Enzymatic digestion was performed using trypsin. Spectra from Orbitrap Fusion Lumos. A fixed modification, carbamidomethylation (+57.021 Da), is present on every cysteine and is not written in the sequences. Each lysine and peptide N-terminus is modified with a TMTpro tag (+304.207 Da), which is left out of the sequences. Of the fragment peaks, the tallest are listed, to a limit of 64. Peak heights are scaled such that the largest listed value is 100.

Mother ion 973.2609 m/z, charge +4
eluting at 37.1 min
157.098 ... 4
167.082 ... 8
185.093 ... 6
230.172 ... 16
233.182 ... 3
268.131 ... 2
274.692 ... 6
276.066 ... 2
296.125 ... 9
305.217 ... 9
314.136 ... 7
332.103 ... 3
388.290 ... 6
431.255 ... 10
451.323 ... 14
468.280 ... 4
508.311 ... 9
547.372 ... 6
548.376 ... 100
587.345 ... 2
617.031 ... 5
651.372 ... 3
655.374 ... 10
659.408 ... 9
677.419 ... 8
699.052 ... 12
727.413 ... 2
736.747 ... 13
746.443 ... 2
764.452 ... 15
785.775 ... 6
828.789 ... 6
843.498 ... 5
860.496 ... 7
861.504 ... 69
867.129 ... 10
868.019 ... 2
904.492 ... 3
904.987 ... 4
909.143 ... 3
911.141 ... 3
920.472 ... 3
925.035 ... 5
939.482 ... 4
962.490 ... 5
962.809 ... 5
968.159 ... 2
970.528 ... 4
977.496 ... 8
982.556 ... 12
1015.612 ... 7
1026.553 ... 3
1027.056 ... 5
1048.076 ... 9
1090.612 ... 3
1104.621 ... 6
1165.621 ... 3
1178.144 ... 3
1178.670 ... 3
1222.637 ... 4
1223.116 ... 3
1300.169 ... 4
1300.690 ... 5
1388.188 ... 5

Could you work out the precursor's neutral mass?
3889.014 Da, from (m/z − 1.00728) × 4.

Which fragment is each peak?
451.32: y1 | 548.38: y2 | 274.69: y2^2 | 677.42: y3 | 764.45: y4 | 861.50: y5 | 431.26: y5^2 | 468.28: b1 | 1015.61: b3 | 508.31: b3^2 | 587.35: b5^2 | 651.37: b6^2 | 925.04: b8^2 | 617.03: b8^3 | 982.56: b9^2 | 655.37: b9^3 | 1048.08: b10^2 | 699.05: b10^3 | 1104.62: b11^2 | 736.75: b11^3 | 1178.14: b12^2 | 785.78: b12^3 | 828.79: b13^3 | 867.13: b14^3 | 920.47: b15^3 | 939.48: b16^3 | 977.50: b17^3 | 659.41: y3-H2O | 746.44: y4-H2O | 843.50: y5-H2O | 157.10: internal PS-CO | 167.08: internal PS-H2O | 185.09: internal PS | 276.07: internal DC | 296.13: internal PSE-H2O | 314.14: internal PSE | 332.10: internal CGN | 305.22: intact tag

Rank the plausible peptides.
YKDSAQKDDMIFEDCGNVPSEPK (99%)